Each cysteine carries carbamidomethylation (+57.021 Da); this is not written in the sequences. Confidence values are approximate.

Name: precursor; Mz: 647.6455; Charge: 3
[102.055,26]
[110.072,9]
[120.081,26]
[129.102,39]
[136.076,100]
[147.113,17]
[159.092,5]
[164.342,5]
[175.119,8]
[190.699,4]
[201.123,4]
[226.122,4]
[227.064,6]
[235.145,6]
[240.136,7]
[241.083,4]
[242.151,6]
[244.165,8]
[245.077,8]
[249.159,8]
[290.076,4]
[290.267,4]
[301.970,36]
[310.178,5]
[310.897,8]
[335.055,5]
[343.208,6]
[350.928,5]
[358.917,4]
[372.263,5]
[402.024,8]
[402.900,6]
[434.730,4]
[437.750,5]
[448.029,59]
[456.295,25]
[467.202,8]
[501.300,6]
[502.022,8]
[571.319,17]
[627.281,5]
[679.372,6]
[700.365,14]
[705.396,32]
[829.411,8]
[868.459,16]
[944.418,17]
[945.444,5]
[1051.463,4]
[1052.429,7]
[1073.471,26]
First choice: RSVLN(deam)EEDEYGFEKPK
Estimated probability: 99%
Mods: deamidation on N5
Precursor neutral mass: 1939.915 Da
Order not shown by the fragments: R1-V3, G11-F12
Ions assigned:
[102.055,26] = Imm-E
[110.072,9] = n/a
[120.081,26] = Imm-F
[129.102,39] = y1-H2O
[136.076,100] = Imm-Y
[147.113,17] = y1
[159.092,5] = n/a
[164.342,5] = n/a
[175.119,8] = n/a
[190.699,4] = n/a
[201.123,4] = n/a
[226.122,4] = n/a
[227.064,6] = int N(deam)E-H2O
[235.145,6] = n/a
[240.136,7] = n/a
[241.083,4] = n/a
[242.151,6] = y4-H2O++
[244.165,8] = y2
[245.077,8] = int N(deam)E
[249.159,8] = n/a
[290.076,4] = n/a
[290.267,4] = n/a
[301.970,36] = n/a
[310.178,5] = n/a
[310.897,8] = n/a
[335.055,5] = n/a
[343.208,6] = b3
[350.928,5] = n/a
[358.917,4] = n/a
[372.263,5] = y3
[402.024,8] = n/a
[402.900,6] = n/a
[434.730,4] = y7++
[437.750,5] = n/a
[448.029,59] = n/a
[456.295,25] = b4
[467.202,8] = n/a
[501.300,6] = y4
[502.022,8] = n/a
[571.319,17] = b5
[627.281,5] = n/a
[679.372,6] = n/a
[700.365,14] = b6
[705.396,32] = y6
[829.411,8] = b7
[868.459,16] = y7
[944.418,17] = b8
[945.444,5] = n/a
[1051.463,4] = n/a
[1052.429,7] = n/a
[1073.471,26] = b9

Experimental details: Sample: Arabidopsis thaliana. Proteolysis: trypsin. Recorded with HCD fragmentation (instrument: Q Exactive HF).